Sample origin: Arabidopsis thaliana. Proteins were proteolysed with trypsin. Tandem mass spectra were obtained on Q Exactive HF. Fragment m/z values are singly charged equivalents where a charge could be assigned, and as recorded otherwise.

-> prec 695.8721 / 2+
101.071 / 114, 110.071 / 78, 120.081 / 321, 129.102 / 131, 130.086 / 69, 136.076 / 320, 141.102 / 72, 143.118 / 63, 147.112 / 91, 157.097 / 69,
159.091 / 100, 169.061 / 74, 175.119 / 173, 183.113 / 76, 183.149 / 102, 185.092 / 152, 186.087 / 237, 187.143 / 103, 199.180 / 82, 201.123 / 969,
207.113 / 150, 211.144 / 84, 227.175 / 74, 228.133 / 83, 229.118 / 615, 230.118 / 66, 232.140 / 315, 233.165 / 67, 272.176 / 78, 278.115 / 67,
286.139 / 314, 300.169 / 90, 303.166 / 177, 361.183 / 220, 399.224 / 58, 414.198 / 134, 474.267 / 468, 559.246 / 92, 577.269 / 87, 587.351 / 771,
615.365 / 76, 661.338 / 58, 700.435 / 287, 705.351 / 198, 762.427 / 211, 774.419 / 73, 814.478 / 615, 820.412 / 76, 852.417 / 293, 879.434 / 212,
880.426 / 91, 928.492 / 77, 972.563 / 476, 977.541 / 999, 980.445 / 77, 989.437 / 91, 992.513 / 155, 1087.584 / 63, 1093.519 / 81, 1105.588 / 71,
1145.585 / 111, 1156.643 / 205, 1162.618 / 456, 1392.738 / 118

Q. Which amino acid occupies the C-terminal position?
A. Arginine (R).

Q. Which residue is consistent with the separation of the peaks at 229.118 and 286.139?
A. The interval measures 57.021 and matches glycine (G), residue mass 57.021.

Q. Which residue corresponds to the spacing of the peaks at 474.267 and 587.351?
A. The spacing comes out at 113.084. That corresponds to leucine or isoleucine (L/I), residue mass 113.084.

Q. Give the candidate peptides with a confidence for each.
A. DLGQYNIILEGR (99%)

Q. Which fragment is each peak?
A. y_8 at 977.541, a_2 at 201.123, y_5 at 587.351, b_2 at 229.118, y_7 at 814.478, y_4 at 474.267, y_10 at 1162.618, imm Y at 136.076, y_2 at 232.140, b_3 at 286.139, y_6 at 700.435, int. GQ at 186.087, y_3 at 361.183, y_1 at 175.119, b_4 at 414.198, imm Q at 101.071, y_10-NH3 at 1145.585, b_5-H2O at 559.246, int. NI at 228.133, int. II-CO at 199.180, int. II at 227.175, int. YN at 278.115, y_9-H2O at 1087.584

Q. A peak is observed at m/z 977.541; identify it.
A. For m/z 977.541, the assignment is y_8: the last 8 residues (YNIILEGR), charge 1+.

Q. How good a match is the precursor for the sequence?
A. The mass error is +3.2 ppm, as the calculated m/z is 695.8699.

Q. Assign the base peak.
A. The peak at m/z 977.541 belongs to y_8, i.e. the last 8 residues (YNIILEGR), charge 1+.